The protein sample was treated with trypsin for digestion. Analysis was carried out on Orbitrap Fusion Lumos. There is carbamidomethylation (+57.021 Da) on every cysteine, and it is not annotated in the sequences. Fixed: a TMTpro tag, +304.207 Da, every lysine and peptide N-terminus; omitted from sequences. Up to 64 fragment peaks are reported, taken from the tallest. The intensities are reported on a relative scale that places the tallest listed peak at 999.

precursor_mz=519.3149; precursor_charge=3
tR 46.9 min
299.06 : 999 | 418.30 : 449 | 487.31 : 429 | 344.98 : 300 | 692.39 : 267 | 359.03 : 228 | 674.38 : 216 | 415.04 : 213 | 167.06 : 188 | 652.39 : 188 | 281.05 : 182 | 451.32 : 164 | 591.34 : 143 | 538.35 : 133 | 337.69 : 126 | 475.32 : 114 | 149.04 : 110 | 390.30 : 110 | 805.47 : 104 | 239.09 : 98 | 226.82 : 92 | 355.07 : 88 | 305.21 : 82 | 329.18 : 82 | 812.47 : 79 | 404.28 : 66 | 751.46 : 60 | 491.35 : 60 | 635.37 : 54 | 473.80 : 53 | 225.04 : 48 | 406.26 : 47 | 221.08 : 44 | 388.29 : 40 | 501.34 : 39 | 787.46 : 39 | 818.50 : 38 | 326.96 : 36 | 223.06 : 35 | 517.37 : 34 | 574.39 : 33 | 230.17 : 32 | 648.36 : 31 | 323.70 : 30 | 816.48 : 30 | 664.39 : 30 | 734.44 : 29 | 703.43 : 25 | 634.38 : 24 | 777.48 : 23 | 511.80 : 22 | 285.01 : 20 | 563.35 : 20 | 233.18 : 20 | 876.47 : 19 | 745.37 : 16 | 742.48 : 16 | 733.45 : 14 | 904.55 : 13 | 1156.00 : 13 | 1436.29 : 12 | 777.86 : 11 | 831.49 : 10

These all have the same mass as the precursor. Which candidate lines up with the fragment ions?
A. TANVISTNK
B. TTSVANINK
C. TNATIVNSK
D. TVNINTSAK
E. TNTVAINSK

Answer: C
In terms of matched b and y ions, the counts are 3 for A, 2 for B, 9 for C, 2 for D and 5 for E.

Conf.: 0.99
Fragment ions: {"305.21": "tag ion", "406.26": "b1", "451.32": "y1", "538.35": "y2", "563.35": "a3", "591.34": "b3", "634.38": "y3-H2O", "635.37": "y3-NH3", "652.39": "y3", "664.39": "a4", "674.38": "b4-H2O", "692.39": "b4", "733.45": "y4-H2O", "734.44": "y4-NH3", "751.46": "y4", "777.48": "a5", "787.46": "b5-H2O", "805.47": "b5", "904.55": "b6"}